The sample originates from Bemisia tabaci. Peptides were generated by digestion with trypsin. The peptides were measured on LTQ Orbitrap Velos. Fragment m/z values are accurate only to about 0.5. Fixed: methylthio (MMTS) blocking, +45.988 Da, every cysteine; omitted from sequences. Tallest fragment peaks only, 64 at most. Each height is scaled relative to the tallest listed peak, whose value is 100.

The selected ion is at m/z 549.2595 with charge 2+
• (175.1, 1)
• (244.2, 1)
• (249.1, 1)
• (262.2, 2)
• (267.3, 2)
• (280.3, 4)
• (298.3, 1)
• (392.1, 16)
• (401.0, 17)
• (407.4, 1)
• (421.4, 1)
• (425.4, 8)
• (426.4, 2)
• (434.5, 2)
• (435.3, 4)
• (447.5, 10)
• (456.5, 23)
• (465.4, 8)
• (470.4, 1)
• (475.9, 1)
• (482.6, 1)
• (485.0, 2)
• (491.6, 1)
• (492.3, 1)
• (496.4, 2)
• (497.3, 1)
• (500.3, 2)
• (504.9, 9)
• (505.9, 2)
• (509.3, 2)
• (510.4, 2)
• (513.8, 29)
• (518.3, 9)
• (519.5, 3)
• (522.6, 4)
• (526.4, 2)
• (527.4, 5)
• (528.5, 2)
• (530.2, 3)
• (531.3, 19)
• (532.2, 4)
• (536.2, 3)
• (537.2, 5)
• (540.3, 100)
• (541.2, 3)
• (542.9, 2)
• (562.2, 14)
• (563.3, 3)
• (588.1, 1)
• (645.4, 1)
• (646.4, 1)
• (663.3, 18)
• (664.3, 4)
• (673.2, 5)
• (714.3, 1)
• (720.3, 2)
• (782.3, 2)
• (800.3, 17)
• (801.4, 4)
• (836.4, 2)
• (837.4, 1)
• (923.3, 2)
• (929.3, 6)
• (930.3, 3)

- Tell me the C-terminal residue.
  Arginine, i.e. R.

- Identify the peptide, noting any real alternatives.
  1) APEHTHYSR	99%

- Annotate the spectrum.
  p-H2O++ at 540.3, y8++ at 513.8, y5 at 663.3, y6++ at 401.0, y6 at 800.3, y4 at 562.2, b5-H2O at 518.3, y8-H2O++ at 504.9, y7++ at 465.4, y7 at 929.3, b6 at 673.2, y6 M+1 at 801.4, y5 M+1 at 664.3, y4 M+1 at 563.3, b5 at 536.2, b5-H2O M+1 at 519.5, y7 M+1 at 930.3, b7 at 836.4, b7 M+1 at 837.4

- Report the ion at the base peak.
  The peak at m/z 540.3 is the ion p-H2O++, which here means the whole peptide after loss of water.

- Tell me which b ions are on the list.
  b5, b6 and b7.